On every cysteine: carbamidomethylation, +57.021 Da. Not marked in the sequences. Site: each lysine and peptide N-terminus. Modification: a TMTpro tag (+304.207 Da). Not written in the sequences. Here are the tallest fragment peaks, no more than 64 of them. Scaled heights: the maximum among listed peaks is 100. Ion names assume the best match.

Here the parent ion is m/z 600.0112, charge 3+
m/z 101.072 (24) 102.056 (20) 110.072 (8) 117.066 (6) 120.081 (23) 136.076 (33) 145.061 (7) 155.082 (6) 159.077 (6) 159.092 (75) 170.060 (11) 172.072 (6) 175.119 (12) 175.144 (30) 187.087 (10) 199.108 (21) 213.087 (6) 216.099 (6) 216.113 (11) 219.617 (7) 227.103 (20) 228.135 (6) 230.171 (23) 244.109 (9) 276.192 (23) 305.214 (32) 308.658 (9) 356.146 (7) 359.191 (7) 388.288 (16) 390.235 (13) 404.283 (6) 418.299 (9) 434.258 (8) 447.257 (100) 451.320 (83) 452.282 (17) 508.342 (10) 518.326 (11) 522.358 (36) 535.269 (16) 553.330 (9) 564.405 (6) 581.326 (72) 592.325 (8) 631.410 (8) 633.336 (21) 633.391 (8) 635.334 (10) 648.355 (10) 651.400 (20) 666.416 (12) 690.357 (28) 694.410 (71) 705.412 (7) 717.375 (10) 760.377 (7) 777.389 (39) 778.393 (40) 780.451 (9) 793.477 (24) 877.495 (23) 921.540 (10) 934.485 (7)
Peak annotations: 101.072 is Imm-Q; 102.056 is Imm-E; 120.081 is Imm-F; 305.214 is intact tag; 356.146 is internal PEE; 451.320 is y1; 452.282 is b1; 522.358 is y2; 553.330 is a2; 581.326 is b2; 633.391 is y3-H2O; 651.400 is y3; 666.416 is a3; 694.410 is b3; 793.477 is b4; 877.495 is y5; 921.540 is b5
Peptide matches:
  FEIVQPEEAK | secure, 99%
Mods: only the fixed ones; Precursor error: -2.9 ppm; Intensity explained: 39%

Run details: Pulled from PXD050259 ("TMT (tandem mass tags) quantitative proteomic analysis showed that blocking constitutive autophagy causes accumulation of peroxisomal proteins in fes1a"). Sampled organism(s): Arabidopsis thaliana. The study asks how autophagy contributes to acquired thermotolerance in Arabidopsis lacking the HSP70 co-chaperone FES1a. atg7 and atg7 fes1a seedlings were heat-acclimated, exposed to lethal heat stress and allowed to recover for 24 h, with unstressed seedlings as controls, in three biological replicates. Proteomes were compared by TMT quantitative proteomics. Recorded for this sample: material: seedlings; medium: MS solid medium. Peptides were produced with trypsin as the protease. For these measurements the instrument was Q Exactive HF and fragmentation was done by HCD.